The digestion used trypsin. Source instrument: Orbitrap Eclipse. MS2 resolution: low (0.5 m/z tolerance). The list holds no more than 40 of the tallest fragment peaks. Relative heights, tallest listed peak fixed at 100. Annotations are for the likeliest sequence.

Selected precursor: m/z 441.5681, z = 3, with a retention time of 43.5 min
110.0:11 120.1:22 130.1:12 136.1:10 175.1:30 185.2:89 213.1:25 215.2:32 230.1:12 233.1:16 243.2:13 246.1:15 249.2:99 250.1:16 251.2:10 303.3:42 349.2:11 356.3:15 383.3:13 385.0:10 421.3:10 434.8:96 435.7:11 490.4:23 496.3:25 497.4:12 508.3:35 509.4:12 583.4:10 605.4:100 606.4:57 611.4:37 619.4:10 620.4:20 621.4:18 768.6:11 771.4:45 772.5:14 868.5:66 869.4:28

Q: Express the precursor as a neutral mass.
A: The calculation (m/z − 1.00728) × 3 returns 1321.682 Da.

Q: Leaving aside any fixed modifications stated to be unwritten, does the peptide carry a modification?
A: Yes. On the peptide: carbamidomethylation on C6.

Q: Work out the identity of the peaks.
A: 110.0: immonium H; 175.1: y1; 185.2: a2; 213.1: b2; 246.1: y2; 383.3: y3; 434.8: y7++; 490.4: y8-H2O++; 496.3: y4; 605.4: y10++; 611.4: y5; 771.4: y6; 772.5: y6 iso1; 868.5: y7; 869.4: y7 iso1

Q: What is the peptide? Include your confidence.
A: LVLEPC(cam)DLHAR
P(correct): 0.99

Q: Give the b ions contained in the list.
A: b2.